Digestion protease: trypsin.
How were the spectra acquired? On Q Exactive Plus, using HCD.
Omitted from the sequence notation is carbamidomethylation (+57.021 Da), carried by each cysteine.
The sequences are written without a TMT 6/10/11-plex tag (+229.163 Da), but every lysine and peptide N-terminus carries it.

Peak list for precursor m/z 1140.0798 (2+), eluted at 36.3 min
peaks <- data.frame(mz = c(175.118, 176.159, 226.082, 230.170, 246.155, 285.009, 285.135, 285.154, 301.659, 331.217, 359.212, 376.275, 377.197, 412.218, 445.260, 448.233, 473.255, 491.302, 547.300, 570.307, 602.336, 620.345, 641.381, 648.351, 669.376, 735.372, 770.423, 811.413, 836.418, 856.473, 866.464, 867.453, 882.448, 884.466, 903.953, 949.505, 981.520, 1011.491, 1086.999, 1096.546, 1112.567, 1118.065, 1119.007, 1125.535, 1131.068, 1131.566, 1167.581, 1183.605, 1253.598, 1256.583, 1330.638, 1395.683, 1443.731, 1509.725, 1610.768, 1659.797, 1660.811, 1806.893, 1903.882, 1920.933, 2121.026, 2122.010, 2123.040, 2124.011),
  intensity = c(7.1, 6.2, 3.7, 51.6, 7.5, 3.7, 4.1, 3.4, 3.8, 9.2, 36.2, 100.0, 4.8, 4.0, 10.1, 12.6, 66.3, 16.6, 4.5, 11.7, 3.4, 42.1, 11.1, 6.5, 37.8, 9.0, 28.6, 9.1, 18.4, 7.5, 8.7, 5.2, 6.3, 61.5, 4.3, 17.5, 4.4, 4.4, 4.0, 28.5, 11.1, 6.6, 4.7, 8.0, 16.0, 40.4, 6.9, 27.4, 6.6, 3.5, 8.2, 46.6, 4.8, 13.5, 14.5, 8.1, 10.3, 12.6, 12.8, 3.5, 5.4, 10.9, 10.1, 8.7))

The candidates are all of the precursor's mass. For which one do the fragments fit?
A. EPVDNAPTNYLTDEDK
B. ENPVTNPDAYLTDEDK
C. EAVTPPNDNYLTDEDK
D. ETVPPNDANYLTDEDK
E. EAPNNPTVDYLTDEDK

(B)

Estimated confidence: very high, 99%
Labelled peaks:
376.275 y1
491.302 y2
620.345 y3
735.372 y4
836.418 y5
949.505 y6
1112.567 y7
1183.605 y8
1395.683 y10
1509.725 y11
1610.768 y12
1806.893 y14
903.953 y14²⁺
1920.933 y15
359.212 b1
473.255 b2
570.307 b3
669.376 b4
770.423 b5
884.466 b6
981.520 b7
1096.546 b8
1167.581 b9
1330.638 b10
1443.731 b11
1659.797 b13
1903.882 b15
602.336 y3-H2O
866.464 b6-H2O
331.217 a1
445.260 a2
641.381 a4
856.473 a6
1131.068 p-H2O²⁺
1131.566 p-NH3²⁺
412.218 int. NPVT
230.170 whole tag
1660.811 b13 iso1